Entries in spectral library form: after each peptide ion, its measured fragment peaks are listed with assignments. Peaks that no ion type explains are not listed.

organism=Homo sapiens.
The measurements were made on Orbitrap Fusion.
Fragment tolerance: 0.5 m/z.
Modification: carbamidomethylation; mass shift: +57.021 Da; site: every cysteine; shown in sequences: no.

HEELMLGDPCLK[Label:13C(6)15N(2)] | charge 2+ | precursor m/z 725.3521
peak(137.11, 19) [y_1-H2O]
peak(155.09, 18) [y_1]
peak(239.10, 20) [a_2]
peak(249.07, 16) [b_2-H2O]
peak(251.18, 7) [y_2-NH3]
peak(267.07, 48) [b_2]
peak(268.17, 18) [y_2]
peak(378.16, 22) [b_3-H2O]
peak(379.19, 8) [b_3-H2O isotope]
peak(396.18, 20) [b_3]
peak(397.21, 6) [b_3 isotope]
peak(428.30, 13) [y_3]
peak(509.23, 21) [b_4]
peak(510.28, 9) [b_4 isotope]
peak(525.36, 100) [y_4]
peak(526.34, 22) [y_4 isotope]
peak(640.28, 22) [b_5 or y_5]
peak(697.37, 11) [y_6]
peak(753.39, 11) [b_6]
peak(810.45, 14) [y_7]
peak(925.44, 28) [b_8]
peak(926.38, 16) [b_8 isotope]
peak(941.49, 14) [y_8]
peak(1054.56, 7) [y_9]
peak(1183.59, 13) [y_10]
peak(1184.58, 6) [y_10 isotope]
peak(1312.60, 8) [y_11]
Certainty: 99%

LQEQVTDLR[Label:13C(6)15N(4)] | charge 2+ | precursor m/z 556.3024
peak(185.11, 32) [y_1]
peak(214.07, 8) [a_2]
peak(225.09, 23) [b_2-NH3]
peak(242.11, 44) [b_2]
peak(280.16, 9) [y_2-H2O]
peak(298.17, 100) [y_2]
peak(371.13, 9) [b_3]
peak(413.35, 12) [y_3]
peak(514.28, 30) [y_4]
peak(515.26, 8) [y_4 isotope]
peak(613.27, 27) [y_5]
peak(614.29, 9) [y_5 isotope]
peak(741.35, 35) [y_6]
peak(742.38, 14) [y_6 isotope]
peak(852.40, 16) [y_7-H2O]
peak(870.42, 99) [y_7]
peak(871.43, 40) [y_7 isotope]
peak(981.46, 21) [y_8-NH3]
peak(982.44, 8) [y_8-NH3 isotope]
peak(998.42, 7) [y_8]
Certainty: 99%

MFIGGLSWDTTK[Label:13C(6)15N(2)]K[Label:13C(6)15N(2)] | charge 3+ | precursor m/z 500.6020
peak(137.13, 41) [y_1-H2O]
peak(155.10, 11) [y_1]
peak(159.04, 33) [immonium W]
peak(251.10, 100) [a_2]
peak(279.09, 18) [b_2]
peak(291.29, 14) [y_2]
peak(392.28, 16) [y_3]
peak(441.31, 11) [y_7 2+]
peak(493.36, 20) [y_4]
peak(554.94, 23) [y_10 2+ or b_10 2+]
peak(608.35, 29) [y_5]
peak(611.57, 8) [y_11 2+]
peak(794.44, 23) [y_6]
peak(795.39, 7) [y_6 isotope]
peak(881.45, 48) [y_7]
peak(882.45, 17) [y_7 isotope]
peak(1051.59, 8) [y_9]
peak(1108.60, 53) [y_10]
peak(1109.60, 27) [y_10 isotope]
Certainty: 99%

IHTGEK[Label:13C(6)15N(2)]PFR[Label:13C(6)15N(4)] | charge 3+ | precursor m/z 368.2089
peak(110.10, 100) [immonium H]
peak(120.11, 13) [immonium F]
peak(185.12, 24) [y_1]
peak(215.17, 9) [y_3 2+]
peak(223.12, 6) [a_2]
peak(233.17, 3) [b_2-H2O]
peak(234.12, 9) [b_2-NH3]
peak(251.13, 14) [b_2]
peak(314.15, 7) [y_2-H2O]
peak(324.22, 5) [a_3]
peak(332.21, 13) [y_2]
peak(352.22, 3) [b_3]
peak(411.16, 9) [y_3-H2O]
peak(429.29, 35) [y_3]
peak(430.25, 7) [y_3 isotope]
peak(565.32, 8) [y_4]
peak(751.42, 5) [y_6]
peak(852.47, 5) [y_7]
Certainty: 90%
Other possibilities: LHTGEK[Label:13C(6)15N(2)]PFR[Label:13C(6)15N(4)] - 10%